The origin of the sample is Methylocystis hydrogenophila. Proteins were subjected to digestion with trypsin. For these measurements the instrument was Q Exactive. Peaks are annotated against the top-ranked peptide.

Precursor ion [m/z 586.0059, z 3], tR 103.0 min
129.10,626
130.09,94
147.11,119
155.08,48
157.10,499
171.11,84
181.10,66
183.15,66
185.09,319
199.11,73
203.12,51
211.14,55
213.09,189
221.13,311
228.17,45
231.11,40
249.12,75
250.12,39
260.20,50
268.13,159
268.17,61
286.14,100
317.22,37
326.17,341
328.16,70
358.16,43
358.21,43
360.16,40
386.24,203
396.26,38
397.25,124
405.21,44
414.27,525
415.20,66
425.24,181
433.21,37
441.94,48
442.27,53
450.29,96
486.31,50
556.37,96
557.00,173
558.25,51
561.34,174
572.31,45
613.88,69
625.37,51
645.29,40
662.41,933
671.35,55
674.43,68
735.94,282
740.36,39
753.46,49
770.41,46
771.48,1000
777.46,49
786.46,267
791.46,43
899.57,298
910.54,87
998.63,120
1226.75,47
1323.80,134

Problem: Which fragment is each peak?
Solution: y1 +K at 147.11, y2 +L at 260.20, y3 +G at 317.22, y4 +P at 414.27, y5 +F at 561.34, y6 +L at 674.43, y7 +P at 771.48, y7++ at 386.24, y8 +K at 899.57, y8++ at 450.29, y9 +V at 998.63, y10++ +L at 556.37, y11 +D at 1226.75, y11++ at 613.88, y12 +P at 1323.80, y12++ at 662.41, y13++ +F at 735.94, y14++ +T at 786.46, y15+++ +P at 557.00, b2 +SP at 185.09, b3 +T at 286.14, b4 +F at 433.21, b6 +PD at 645.29, y1-H2O at 129.10, y1-NH3 at 130.09, y4-H2O at 396.26, y4-NH3 at 397.25, y14-H2O++ at 777.46, b3-H2O at 268.13, b4-H2O at 415.20, b7-H2O at 740.36, a2 at 157.10, a4 at 405.21, int(PG) at 155.08, int(GL) at 171.11, int(PT-H2O) at 181.10, int(PL-CO) at 183.15, int(PT) at 199.11, int(PL) at 211.14, int(PD) at 213.09, int(TF-CO) at 221.13, int(VK) at 228.17, int(TF-H2O) at 231.11, int(TF) at 249.12, int(PGL) at 268.17, int(PDL) at 326.17, int(PLF) at 358.21, int(FPD) at 360.16, int(PDLV) at 425.24, int(KPLF) at 486.31, int(PLFPGL) at 625.37

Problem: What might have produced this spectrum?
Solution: SPTFPDLVKPLFPGLK
Estimated probability: 99%